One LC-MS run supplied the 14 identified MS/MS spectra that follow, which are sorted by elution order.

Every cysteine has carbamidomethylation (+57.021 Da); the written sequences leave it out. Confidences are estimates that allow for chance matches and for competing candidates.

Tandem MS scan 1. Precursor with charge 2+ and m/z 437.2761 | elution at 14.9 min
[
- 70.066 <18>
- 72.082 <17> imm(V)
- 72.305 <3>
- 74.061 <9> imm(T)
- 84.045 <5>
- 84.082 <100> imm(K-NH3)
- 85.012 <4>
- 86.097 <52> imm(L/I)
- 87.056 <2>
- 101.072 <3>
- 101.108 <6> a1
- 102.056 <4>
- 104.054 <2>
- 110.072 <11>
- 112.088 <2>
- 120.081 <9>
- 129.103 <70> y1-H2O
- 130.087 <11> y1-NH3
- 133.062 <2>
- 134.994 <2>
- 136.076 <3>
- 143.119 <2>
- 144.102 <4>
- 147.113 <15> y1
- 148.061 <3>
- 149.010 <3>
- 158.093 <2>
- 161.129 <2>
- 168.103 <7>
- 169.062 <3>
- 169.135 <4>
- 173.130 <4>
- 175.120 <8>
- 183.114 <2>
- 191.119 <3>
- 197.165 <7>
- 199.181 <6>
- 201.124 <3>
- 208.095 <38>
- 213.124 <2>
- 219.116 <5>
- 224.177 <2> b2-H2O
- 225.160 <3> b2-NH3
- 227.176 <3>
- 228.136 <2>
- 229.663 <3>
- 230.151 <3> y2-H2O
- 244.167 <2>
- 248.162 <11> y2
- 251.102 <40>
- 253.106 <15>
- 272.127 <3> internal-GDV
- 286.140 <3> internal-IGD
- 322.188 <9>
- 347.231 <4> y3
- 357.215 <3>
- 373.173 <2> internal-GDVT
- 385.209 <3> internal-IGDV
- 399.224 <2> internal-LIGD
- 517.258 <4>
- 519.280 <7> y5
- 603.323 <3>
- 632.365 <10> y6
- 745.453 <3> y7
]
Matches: {"KLIGDVTK": "almost certain"}

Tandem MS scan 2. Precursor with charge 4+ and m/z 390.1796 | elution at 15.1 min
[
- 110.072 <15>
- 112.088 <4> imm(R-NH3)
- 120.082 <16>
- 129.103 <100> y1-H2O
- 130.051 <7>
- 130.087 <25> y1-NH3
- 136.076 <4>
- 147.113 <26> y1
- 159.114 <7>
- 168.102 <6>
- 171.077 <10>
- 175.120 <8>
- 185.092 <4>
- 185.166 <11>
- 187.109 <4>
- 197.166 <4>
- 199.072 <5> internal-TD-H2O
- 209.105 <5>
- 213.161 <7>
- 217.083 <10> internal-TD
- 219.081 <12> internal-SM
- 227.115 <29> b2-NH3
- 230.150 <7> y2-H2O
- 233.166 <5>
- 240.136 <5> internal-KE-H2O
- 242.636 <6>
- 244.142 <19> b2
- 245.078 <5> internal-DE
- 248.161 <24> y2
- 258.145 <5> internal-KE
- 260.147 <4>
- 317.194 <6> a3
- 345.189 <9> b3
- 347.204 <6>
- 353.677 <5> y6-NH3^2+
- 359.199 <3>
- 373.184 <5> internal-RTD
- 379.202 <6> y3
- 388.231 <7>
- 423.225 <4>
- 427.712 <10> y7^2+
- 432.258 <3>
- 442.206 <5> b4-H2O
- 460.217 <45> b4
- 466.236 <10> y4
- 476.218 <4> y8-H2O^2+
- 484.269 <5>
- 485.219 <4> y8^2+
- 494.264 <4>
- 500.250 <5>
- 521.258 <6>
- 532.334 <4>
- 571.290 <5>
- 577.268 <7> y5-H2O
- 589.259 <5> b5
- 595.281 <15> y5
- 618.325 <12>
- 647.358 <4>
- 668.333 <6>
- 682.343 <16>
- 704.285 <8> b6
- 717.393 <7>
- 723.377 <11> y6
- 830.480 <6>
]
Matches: {"SRTDEDMKESMTK": "almost certain"}

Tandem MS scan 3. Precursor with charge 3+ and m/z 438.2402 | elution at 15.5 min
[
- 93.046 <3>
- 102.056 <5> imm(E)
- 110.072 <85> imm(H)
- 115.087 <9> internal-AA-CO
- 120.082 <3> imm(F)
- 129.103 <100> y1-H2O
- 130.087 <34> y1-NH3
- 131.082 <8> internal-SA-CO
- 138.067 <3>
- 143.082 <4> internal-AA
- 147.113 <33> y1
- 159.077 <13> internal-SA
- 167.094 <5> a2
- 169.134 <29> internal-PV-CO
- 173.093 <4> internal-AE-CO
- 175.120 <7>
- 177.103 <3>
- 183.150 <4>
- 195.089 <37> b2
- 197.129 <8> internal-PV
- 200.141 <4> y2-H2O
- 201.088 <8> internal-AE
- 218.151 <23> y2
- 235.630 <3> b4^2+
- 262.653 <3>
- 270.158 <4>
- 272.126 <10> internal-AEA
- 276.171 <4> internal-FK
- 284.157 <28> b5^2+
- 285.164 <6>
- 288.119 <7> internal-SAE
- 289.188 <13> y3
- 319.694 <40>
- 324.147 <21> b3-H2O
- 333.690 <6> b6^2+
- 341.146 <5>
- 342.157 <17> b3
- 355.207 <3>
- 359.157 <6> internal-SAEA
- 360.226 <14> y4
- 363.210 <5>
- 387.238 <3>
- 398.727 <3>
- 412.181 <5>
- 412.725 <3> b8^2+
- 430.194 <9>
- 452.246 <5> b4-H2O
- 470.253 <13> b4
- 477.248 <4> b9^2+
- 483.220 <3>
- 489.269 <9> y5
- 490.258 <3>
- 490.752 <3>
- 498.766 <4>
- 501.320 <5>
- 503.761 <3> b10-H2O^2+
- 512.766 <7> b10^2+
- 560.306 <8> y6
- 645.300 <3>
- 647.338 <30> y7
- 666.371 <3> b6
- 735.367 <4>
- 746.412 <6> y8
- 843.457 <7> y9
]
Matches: {"HGFKPVSAEAAAK": "almost certain"}

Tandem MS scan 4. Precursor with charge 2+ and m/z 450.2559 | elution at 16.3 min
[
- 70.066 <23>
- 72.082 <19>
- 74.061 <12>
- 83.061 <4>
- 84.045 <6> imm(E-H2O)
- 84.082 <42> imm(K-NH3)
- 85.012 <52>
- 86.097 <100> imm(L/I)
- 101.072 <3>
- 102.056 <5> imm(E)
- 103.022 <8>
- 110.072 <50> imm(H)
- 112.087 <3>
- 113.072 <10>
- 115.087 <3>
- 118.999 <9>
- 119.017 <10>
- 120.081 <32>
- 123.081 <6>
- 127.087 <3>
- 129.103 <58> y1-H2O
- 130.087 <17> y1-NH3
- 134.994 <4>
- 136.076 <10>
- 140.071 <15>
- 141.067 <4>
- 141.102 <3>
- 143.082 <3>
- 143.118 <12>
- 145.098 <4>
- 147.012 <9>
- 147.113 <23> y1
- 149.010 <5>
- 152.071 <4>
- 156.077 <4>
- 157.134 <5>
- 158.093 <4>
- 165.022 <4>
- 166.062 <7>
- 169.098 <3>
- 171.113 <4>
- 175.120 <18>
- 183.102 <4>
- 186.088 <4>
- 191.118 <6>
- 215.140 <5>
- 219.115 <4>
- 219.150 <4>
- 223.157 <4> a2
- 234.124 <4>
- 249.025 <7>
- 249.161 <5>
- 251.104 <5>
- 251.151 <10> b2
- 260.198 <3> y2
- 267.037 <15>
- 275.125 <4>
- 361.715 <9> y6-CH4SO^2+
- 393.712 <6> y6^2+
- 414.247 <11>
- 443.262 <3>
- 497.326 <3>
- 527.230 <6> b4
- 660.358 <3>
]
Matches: {"LHEM[Oxidation]LIK": "almost certain"}

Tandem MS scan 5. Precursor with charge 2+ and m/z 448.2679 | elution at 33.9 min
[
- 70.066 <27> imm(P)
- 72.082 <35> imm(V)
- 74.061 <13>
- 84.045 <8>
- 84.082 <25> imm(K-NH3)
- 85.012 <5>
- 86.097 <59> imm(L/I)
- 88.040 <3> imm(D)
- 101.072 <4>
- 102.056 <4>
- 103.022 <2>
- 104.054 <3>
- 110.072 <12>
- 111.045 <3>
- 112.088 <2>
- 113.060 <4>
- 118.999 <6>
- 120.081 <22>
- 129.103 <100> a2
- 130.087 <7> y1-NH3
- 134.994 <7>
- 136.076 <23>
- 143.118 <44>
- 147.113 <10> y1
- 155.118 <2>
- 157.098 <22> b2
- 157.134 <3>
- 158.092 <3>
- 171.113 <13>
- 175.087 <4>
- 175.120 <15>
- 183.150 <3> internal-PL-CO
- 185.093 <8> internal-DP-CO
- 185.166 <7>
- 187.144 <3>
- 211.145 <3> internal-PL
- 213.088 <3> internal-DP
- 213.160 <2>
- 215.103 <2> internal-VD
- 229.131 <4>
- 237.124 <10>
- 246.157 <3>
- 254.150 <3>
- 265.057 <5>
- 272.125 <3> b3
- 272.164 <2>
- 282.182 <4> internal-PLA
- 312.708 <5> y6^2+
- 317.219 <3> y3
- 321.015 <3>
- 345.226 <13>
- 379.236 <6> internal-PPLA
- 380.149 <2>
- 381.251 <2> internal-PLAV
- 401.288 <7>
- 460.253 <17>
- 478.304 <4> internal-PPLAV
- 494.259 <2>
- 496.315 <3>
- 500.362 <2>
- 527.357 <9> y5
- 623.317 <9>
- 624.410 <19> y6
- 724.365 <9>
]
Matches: {"GVDPPLAVK": "almost certain"}
Probably mixed in: GLTYDVAR, 2+, precursor 447.74. Ions: b2 (171.113), y1 (175.120), y2 (246.157), y3 (345.226), y4 (460.253), y5 (623.317), y6 (724.365)

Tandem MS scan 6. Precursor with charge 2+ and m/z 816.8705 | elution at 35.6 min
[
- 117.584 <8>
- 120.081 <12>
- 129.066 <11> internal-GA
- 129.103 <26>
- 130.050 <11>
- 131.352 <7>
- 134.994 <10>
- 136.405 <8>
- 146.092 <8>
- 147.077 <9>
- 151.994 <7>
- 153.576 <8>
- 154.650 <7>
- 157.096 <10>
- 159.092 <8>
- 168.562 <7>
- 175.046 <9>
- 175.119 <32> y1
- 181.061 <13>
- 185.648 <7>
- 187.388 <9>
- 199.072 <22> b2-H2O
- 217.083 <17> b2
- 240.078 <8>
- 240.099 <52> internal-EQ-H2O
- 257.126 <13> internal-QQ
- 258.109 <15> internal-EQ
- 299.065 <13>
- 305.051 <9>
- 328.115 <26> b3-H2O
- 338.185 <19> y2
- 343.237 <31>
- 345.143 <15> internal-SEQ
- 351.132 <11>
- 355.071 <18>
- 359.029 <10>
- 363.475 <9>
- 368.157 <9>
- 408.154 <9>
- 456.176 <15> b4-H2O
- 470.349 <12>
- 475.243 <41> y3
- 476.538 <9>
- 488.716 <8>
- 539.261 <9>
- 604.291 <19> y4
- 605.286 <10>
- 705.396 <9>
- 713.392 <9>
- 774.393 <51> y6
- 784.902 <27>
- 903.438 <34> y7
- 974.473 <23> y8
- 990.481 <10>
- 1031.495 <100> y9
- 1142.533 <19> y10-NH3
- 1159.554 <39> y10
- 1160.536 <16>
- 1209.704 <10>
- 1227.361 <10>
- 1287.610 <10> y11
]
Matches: {"ESEQQGAEGLEHYR": "almost certain"}

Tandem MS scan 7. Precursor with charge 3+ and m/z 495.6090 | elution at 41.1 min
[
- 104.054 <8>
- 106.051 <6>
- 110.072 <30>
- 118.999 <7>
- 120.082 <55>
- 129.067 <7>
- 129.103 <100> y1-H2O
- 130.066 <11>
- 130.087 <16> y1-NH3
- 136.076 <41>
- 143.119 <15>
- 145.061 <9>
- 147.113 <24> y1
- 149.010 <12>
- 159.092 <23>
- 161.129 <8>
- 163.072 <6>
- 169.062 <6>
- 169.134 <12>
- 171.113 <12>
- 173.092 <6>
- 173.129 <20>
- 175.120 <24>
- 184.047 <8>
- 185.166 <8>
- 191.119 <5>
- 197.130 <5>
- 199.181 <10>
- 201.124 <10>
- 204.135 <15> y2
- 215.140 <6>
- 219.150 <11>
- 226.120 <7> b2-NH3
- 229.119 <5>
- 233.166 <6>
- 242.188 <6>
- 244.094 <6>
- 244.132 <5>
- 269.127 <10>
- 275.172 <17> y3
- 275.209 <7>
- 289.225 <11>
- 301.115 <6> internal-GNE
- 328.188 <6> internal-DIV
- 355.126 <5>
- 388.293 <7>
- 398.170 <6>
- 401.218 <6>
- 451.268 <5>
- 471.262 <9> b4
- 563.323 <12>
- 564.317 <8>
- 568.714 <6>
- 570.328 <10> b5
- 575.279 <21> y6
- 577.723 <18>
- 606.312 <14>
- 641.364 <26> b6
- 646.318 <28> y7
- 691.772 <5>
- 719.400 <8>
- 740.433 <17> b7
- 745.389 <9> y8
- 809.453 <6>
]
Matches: {"KNDIVAVVAGNEAGK": "almost certain"}

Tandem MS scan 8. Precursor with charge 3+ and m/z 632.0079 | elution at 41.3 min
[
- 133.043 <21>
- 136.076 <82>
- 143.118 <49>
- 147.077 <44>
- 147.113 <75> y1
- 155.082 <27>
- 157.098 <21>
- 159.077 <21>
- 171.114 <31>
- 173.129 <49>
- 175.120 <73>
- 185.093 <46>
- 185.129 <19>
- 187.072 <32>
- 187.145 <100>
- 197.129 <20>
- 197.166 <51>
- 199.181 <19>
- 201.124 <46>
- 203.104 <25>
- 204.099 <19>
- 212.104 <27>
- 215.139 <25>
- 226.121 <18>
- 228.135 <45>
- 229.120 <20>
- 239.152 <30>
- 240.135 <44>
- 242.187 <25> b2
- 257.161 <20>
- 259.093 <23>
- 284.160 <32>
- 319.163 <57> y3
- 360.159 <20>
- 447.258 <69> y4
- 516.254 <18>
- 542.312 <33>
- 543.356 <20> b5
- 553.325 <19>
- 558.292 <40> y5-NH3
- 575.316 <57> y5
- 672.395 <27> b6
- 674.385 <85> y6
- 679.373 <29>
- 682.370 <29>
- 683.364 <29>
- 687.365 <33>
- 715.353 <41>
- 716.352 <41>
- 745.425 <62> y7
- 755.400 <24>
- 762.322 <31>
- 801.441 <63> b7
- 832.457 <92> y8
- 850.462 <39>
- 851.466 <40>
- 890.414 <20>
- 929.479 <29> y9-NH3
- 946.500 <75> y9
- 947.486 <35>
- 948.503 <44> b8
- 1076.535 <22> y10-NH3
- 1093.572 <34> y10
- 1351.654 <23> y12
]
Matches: {"KITTVEEFNSAVQKGDK": "almost certain"}
Probably mixed in: NAREPFPNNPAEQLHR, 3+, precursor 630.66. Ions: y1 (175.120), y4 (553.325), y5 (682.370), b6 (715.353), y7 (850.462)

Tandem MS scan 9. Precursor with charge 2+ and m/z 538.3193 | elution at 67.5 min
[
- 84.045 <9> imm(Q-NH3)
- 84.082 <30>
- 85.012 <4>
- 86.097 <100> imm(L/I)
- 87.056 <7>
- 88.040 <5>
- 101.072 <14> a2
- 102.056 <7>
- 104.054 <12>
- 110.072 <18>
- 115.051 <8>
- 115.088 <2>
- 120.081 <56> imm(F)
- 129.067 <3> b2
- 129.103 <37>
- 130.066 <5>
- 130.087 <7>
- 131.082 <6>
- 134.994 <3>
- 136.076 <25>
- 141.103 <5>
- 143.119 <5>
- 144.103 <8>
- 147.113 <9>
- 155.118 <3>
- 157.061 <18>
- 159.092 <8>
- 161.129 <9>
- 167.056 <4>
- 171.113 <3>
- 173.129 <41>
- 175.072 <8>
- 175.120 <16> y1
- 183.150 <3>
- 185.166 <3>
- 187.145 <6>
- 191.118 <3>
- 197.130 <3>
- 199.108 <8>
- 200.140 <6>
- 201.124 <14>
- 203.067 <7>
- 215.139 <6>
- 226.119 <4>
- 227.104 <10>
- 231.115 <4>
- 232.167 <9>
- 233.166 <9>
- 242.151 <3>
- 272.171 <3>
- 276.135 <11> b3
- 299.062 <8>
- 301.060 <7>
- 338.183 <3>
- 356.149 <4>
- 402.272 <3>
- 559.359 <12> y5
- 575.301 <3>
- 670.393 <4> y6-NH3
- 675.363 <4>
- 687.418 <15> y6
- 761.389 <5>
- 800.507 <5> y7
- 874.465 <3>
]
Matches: {"GAFIQGLITR": "almost certain"}

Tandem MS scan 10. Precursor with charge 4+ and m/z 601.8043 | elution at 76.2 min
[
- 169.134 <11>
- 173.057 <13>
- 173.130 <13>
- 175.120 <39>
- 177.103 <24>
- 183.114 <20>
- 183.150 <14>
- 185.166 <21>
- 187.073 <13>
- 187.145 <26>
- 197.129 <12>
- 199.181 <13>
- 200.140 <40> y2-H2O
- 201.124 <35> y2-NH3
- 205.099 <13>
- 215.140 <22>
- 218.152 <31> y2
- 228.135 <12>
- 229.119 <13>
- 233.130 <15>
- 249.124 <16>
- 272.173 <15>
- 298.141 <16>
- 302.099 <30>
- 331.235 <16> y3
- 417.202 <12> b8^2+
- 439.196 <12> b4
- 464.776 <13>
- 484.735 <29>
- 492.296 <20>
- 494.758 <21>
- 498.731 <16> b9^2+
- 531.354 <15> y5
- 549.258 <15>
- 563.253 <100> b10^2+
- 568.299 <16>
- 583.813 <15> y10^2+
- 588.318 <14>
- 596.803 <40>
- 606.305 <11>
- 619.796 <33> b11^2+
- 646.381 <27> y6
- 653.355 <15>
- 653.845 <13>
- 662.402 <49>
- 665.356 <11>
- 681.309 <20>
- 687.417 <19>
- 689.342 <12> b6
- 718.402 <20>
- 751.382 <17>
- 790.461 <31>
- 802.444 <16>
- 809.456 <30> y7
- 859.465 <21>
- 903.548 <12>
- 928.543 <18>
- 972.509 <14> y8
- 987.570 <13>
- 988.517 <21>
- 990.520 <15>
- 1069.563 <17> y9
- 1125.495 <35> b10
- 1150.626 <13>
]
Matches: {"VDSHIHSGYEIPPYYDSLIAK": "almost certain"}

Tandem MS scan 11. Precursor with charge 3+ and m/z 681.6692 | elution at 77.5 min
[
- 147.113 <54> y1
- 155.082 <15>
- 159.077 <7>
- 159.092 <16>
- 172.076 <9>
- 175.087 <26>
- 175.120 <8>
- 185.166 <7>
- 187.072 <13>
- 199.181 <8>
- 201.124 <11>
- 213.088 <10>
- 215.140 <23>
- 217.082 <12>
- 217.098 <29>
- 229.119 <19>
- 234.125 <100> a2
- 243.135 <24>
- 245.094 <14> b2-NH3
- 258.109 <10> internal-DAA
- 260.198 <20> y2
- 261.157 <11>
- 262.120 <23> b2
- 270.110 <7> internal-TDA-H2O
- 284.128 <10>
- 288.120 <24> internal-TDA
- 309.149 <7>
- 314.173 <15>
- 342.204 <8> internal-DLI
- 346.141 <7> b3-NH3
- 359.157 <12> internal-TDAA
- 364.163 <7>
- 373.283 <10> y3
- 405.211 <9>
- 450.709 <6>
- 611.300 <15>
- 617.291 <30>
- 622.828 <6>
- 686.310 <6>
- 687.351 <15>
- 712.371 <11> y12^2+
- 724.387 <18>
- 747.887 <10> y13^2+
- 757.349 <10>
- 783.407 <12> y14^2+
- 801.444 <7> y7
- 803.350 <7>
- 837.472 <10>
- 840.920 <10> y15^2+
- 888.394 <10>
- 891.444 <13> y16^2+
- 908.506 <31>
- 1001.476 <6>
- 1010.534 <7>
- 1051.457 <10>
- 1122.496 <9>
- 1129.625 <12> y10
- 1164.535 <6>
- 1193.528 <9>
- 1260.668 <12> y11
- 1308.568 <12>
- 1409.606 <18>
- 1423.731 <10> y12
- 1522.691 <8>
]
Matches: {"NFTDAAYMATRPESDLIK": "almost certain"}

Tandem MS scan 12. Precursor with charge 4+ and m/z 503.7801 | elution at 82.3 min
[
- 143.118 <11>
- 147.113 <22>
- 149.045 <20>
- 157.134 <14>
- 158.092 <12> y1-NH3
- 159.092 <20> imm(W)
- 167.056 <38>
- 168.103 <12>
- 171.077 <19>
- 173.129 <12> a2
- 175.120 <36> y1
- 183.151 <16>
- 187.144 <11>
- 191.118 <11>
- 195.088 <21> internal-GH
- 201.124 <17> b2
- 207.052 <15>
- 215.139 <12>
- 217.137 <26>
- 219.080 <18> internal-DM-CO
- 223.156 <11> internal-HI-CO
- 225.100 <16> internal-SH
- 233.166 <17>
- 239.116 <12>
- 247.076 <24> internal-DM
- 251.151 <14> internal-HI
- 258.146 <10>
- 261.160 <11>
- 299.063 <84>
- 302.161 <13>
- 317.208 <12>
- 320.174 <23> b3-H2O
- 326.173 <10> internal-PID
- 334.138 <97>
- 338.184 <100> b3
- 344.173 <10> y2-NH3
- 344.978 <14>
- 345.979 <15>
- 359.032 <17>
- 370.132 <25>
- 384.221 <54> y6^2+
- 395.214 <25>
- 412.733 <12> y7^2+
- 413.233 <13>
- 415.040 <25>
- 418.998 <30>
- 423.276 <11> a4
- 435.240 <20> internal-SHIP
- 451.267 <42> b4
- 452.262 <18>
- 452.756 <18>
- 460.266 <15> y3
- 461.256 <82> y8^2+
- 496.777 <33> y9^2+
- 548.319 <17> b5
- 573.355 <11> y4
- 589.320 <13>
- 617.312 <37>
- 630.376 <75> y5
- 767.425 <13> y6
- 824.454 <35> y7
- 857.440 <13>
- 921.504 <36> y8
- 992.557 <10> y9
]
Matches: {"LSHIPIDMIAPGHGIVWR": "almost certain"}

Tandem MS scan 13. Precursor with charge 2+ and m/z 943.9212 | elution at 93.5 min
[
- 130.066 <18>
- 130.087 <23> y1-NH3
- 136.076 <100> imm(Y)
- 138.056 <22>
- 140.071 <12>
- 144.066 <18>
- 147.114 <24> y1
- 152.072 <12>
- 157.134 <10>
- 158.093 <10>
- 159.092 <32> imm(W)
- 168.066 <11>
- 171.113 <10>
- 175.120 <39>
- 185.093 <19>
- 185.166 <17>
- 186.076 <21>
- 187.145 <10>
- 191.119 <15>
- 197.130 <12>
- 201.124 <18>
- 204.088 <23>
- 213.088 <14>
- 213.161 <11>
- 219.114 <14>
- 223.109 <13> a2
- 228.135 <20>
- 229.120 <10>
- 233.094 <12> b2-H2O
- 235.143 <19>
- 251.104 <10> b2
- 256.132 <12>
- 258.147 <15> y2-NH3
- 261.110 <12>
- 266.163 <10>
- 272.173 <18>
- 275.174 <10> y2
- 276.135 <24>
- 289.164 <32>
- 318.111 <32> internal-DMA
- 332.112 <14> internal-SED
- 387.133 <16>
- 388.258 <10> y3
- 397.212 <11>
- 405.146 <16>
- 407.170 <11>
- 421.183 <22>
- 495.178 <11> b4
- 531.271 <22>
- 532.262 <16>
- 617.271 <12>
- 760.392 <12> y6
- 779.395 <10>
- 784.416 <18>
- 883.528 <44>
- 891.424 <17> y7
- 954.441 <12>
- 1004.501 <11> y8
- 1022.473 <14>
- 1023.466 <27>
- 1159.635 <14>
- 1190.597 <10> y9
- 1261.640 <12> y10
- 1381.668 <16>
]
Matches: {"YSEDMAWLMDQEIQK": "almost certain"}

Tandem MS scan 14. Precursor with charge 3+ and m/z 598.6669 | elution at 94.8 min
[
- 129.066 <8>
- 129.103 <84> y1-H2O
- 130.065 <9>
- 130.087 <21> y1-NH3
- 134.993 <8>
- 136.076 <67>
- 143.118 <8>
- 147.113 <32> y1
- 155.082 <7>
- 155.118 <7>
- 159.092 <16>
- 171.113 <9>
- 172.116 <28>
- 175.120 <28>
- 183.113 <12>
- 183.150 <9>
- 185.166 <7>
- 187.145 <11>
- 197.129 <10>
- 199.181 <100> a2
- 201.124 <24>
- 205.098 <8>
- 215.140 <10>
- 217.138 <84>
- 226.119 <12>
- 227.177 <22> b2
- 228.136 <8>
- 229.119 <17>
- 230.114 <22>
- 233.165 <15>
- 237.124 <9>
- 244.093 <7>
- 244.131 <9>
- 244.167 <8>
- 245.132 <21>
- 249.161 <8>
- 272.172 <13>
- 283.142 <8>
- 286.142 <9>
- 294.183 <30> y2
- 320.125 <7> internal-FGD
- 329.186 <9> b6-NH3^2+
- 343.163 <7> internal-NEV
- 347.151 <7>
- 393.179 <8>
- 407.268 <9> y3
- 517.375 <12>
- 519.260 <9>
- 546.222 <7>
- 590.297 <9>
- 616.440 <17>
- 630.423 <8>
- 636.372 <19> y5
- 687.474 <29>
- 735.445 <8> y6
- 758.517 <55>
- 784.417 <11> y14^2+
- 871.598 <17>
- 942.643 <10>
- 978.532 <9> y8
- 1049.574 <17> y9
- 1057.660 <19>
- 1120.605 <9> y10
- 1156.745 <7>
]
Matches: {"LLFGDKAANEVTQLFK": "almost certain"}

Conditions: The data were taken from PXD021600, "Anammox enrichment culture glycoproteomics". Species in the dataset: Candidatus Kuenenia stuttgartensis and Candidatus Brocadia sapporoensis. Sample details: material: enrichment culture biomass. Protease for the digest: trypsin. MS/MS on Q Exactive, fragmentation by HCD.